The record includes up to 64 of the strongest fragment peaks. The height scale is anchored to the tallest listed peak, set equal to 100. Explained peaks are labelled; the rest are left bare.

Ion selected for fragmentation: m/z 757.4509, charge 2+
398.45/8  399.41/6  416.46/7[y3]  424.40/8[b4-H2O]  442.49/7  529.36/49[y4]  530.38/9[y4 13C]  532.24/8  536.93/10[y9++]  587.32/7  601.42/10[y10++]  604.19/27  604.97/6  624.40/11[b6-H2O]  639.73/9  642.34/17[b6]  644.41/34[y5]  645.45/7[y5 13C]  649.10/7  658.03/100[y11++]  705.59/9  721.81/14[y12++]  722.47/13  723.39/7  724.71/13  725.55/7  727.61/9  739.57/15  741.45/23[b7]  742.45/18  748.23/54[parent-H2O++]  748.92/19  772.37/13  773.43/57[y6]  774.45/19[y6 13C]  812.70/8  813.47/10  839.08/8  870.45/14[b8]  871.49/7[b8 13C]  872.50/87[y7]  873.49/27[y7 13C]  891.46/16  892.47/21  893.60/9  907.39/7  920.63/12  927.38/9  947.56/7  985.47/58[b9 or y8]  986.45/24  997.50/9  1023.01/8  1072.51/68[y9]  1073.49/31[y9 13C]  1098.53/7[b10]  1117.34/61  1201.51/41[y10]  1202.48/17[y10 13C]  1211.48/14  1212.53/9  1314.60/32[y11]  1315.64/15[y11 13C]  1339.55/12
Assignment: AKLESLVEDLIKR [99%]
PTMs: none; Mass error: -0.2 ppm; Neutral mass: 1512.887 Da; Stretches of unproven order: S5-L6, I11-R13

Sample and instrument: The proteins underwent trypsin digestion. Measured on LTQ Orbitrap Velos. MS2 resolution: low (0.5 m/z tolerance).